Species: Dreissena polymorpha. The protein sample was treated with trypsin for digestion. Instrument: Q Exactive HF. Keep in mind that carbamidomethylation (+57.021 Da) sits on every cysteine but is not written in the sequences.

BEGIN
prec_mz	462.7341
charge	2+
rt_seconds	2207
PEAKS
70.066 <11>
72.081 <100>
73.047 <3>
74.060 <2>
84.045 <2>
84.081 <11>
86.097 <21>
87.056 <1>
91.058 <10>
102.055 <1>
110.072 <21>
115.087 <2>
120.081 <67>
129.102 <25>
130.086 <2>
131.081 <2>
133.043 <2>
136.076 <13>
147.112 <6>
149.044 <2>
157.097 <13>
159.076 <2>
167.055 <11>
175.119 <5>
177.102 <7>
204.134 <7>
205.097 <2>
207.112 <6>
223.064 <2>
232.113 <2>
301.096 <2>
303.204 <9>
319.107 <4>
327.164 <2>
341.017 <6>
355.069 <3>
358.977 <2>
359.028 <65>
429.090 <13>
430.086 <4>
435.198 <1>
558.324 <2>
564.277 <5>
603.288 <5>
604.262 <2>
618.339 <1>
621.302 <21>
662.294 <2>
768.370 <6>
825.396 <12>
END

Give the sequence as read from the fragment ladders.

With a charge of 2+, the precursor at m/z 462.7341 amounts to 923.454 Da as a neutral molecule.

From the C-terminus, the y series, with water plus one proton (19.018) as its origin:
y1 147.112: +128.094 = K
y2 204.134: +57.022 = G
y3 303.204: +99.070 = V
y5 564.277: +261.073 = a gap that fits C(+57.02) + T, or M(+15.99) + N (order open)
y6 621.302: +57.025 = G
y7 768.370: +147.068 = F
y8 825.396: +57.026 = G
Difference between MH+ and the last y ion: 99.06 = V

What the steps support is VGFG[gap 261.073]VGK; they leave the rest open.

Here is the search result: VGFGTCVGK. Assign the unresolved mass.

TC(cam) weighs 261.078, for the gap of 261.073.
The peptide's calculated mass is 923.453 Da.

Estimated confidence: 0.99
Fragment matches:
147.112  y1
204.134  y2
303.204  y3
564.277  y5
621.302  y6
768.370  y7
825.396  y8
157.097  b2
130.086  y1-NH3
603.288  y6-H2O
129.102  a2
131.081  internal GT-CO
159.076  internal GT
177.102  internal GF-CO
205.097  internal GF
301.096  internal GTC-H2O
319.107  internal GTC
72.081  Imm-V
74.060  Imm-T
84.081  Imm-K-NH3
120.081  Imm-F
133.043  Imm-C(cam)